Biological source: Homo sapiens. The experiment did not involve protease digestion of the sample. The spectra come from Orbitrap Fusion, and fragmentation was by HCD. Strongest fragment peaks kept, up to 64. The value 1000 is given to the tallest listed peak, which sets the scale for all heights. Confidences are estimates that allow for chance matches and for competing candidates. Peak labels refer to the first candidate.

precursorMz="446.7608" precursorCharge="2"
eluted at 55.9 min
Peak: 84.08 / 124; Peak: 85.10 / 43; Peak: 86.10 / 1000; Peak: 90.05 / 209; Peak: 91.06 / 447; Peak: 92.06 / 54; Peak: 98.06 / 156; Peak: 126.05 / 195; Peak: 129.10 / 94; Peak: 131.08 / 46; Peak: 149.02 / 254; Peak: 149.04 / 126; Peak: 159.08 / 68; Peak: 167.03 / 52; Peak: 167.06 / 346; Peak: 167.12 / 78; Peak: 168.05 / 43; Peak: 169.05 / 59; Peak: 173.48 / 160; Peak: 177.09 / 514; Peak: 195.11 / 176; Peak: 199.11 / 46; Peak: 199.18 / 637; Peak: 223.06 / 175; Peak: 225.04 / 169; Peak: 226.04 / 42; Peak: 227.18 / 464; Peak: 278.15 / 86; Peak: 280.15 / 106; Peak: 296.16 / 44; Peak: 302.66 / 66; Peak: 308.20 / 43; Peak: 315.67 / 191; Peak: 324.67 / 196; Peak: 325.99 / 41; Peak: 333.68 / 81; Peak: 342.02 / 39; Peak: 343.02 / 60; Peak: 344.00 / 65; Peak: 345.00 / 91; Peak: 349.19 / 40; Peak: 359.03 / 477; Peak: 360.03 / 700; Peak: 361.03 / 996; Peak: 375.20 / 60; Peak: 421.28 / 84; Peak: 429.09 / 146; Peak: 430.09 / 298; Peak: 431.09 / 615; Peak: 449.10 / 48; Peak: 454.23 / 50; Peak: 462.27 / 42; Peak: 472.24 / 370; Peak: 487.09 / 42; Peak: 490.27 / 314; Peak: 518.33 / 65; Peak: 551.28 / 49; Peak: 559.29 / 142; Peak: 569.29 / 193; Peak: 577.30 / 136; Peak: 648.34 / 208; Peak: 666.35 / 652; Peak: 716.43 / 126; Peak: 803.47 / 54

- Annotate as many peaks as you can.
  - y1, 90.05
- y2, 177.09
- y5, 472.24
- y6, 569.29
- y7, 666.35
- b2, 227.18
- b4, 421.28
- b5, 518.33
- b7, 716.43
- b8, 803.47
- y2-18, 159.08
- y5-18, 454.23
- y6-18, 551.28
- y7-18, 648.34
- a2, 199.18
- internal PPT-18, 278.15
- internal PPT, 296.16
- internal LPP, 308.20
- internal PPPPT, 490.27
- internal PPPPTS, 577.30
- L/I immonium, 86.10

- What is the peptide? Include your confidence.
  LLPPPPTSA - confident

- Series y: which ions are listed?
  y1, y2, y5, y6 and y7.